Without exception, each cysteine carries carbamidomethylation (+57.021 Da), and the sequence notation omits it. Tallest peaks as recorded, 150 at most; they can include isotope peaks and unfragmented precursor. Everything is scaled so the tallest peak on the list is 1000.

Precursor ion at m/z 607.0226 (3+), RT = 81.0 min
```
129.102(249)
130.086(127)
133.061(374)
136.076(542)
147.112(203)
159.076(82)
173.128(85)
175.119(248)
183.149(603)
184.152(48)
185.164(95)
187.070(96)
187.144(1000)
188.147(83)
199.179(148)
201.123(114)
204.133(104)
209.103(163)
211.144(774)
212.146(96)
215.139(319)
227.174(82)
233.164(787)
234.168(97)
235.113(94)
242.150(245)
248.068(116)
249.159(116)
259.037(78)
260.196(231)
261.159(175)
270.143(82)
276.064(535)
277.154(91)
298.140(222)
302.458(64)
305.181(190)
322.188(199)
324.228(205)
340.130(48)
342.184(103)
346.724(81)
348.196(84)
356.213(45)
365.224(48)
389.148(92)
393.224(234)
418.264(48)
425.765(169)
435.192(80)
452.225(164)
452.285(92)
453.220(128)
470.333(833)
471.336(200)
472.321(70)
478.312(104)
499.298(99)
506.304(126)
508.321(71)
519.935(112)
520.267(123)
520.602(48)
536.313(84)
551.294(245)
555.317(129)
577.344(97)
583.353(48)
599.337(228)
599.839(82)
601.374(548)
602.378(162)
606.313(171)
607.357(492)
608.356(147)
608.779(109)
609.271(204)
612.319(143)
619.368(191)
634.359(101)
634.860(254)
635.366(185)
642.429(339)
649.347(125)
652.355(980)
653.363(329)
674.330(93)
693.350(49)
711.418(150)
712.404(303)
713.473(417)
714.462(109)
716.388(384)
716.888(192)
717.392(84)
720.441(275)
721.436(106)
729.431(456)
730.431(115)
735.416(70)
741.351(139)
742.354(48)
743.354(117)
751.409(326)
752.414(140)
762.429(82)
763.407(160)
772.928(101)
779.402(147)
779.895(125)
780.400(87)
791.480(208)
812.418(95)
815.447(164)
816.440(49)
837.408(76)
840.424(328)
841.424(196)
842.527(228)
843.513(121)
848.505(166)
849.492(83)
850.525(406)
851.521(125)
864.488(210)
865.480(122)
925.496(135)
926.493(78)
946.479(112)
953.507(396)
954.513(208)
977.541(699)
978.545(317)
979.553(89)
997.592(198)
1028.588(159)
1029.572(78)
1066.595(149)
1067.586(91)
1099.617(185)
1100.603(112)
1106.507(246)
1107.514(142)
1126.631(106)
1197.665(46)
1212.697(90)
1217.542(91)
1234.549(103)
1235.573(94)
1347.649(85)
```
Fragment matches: 147.112: y1 +K | 260.196: y2 +L | 187.144: y3++ +L | 470.333: y4 +P | 601.374: y5 +M | 729.431: y6 +Q | 365.224: y6++ | 1028.588: y9 +GEL | 1099.617: y10 +A | 1212.697: y11 +I | 215.139: b2 +TL | 536.313: b5 +LAH | 720.441: b7 +AI | 791.480: b8 +A | 848.505: b9 +G | 977.541: b10 +E | 129.102: y1-H2O | 130.086: y1-NH3 | 712.404: y6-NH3 | 508.321: a5 | 242.150: internal IAG | 322.188: internal LAH | 324.228: internal PLL | 342.184: internal MPL | 393.224: internal LAHA | 471.336: y4 isotope | 602.378: y5 isotope | 730.431: y6 isotope | 978.545: b10 isotope | 979.553: b10 2nd isotope
Proposed sequence: TLLAHAIAGELQMPLLK
Estimated probability: 99%
Chemical formula: C83H143N21O22S | Share of listed intensity explained: 28% | Bond coverage: 13 of 16 | Measured neutral mass: 1818.046 Da | Stretches of unproven order: T1-L2, L3-H5
Probably mixed in: DCLYAAEFHAGLLALR, charge 3, m/z 607.31; its peaks: 175.119: y1 | 276.064: b2 | 389.148: b3 | 472.321: y4 | 642.429: y6 | 850.525: y8 | 997.592: y9 | 1126.631: y10 | 1197.665: y11

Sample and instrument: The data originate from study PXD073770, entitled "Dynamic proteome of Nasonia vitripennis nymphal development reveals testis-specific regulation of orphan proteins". Species sampled: Nasonia vitripennis. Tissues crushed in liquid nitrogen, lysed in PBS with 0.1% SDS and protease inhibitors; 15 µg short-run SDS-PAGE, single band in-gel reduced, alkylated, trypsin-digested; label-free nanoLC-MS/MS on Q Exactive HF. Enzyme: trypsin. For these measurements the instrument was Q Exactive HF.